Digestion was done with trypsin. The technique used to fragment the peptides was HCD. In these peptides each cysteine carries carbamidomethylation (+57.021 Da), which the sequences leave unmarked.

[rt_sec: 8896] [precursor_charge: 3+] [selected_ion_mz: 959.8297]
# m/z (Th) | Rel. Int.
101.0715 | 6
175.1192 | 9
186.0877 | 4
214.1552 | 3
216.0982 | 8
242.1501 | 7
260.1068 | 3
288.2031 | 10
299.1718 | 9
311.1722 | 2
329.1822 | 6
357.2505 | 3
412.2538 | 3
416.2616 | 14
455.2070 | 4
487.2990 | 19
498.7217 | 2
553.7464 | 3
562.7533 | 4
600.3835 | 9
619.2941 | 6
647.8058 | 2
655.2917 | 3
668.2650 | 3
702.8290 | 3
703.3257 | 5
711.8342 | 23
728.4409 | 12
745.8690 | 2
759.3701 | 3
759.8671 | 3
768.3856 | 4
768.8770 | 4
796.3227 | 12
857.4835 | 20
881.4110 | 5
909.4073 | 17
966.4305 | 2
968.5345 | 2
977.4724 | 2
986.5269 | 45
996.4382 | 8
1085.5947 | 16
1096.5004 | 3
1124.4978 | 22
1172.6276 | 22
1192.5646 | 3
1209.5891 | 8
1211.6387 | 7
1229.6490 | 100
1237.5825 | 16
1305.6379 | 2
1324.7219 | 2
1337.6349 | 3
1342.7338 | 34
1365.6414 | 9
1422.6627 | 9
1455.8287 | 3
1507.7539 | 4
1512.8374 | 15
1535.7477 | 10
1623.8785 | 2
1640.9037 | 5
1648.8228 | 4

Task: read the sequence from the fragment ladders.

From precursor m/z 959.8297 and charge 3+, the neutral mass comes to 2876.467 Da.

y ladder, read from the C-terminal end, beginning with water plus a proton (19.018):
y1 175.1192: +156.1014 = R
y2 288.2031: +113.0839 = L/I
y3 416.2616: +128.0585 = Q
y4 487.2990: +71.0374 = A
y5 600.3835: +113.0845 = L/I
y6 728.4409: +128.0574 = Q
y7 857.4835: +129.0426 = E
y8 986.5269: +129.0434 = E
y9 1085.5947: +99.0678 = V
y10 1172.6276: +87.0329 = S
y11 1229.6490: +57.0214 = G
y12 1342.7338: +113.0848 = L/I
y13 1455.8287: +113.0949 = L/I
y14 1512.8374: +57.0087 = G
y15 1640.9037: +128.0663 = Q
Interval from the last y ion to the full peptide (MH+): 1236.57 = an unread stretch

b series, reading in from the N-terminus, initial value a proton (1.007):
b 668.2650: +667.2577 = an unread stretch
b 796.3227: +128.0577 = Q
b 909.4073: +113.0846 = L/I
b 996.4382: +87.0309 = S
b 1124.4978: +128.0596 = Q
b 1237.5825: +113.0847 = L/I
b 1365.6414: +128.0589 = Q
b 1422.6627: +57.0213 = G
b 1535.7477: +113.0850 = L/I
b 1648.8228: +113.0751 = L/I

What the steps support is [667.2577 Da]QLSQLQGLLGSVEEQLAQLR; they leave the rest open. L stands for leucine or isoleucine, which have the same mass.

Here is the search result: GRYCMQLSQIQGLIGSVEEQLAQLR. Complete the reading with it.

667.2577 Da is GRYC[Carbamidomethyl]M, whose residues add up to 667.257.
Calculated mass 2876.464 Da; observed 2876.467 Da.

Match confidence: confident, 99%
Fragment matches: 175.1192 y1, 288.2031 y2, 416.2616 y3, 487.2990 y4, 600.3835 y5, 728.4409 y6, 857.4835 y7, 986.5269 y8, 1085.5947 y9, 1172.6276 y10, 1229.6490 y11, 1342.7338 y12, 1455.8287 y13, 1512.8374 y14, 1640.9037 y15, 668.2650 b5, 796.3227 b6, 909.4073 b7, 455.2070 b7²⁺, 996.4382 b8, 498.7217 b8²⁺, 1124.4978 b9, 562.7533 b9²⁺, 1237.5825 b10, 619.2941 b10²⁺, 1365.6414 b11, 1422.6627 b12, 711.8342 b12²⁺, 1535.7477 b13, 1648.8228 b14, 1211.6387 y11-H2O, 1324.7219 y12-H2O, 1623.8785 y15-NH3, 260.1068 b4-H2O²⁺, 553.7464 b9-H2O²⁺, 702.8290 b12-H2O²⁺, 703.3257 b12-NH3²⁺, 759.3701 b13-H2O²⁺, 759.8671 b13-NH3²⁺, 881.4110 a7, 1096.5004 a9, 1209.5891 a10, 1507.7539 a13, 186.0877 QG internal, 214.1552 QL-CO internal, 216.0982 SQ internal, 242.1501 QL internal, 299.1718 IQG internal, 311.1722 QLS-H2O internal, 329.1822 QLS internal, 412.2538 IQGL internal, 101.0715 immonium Q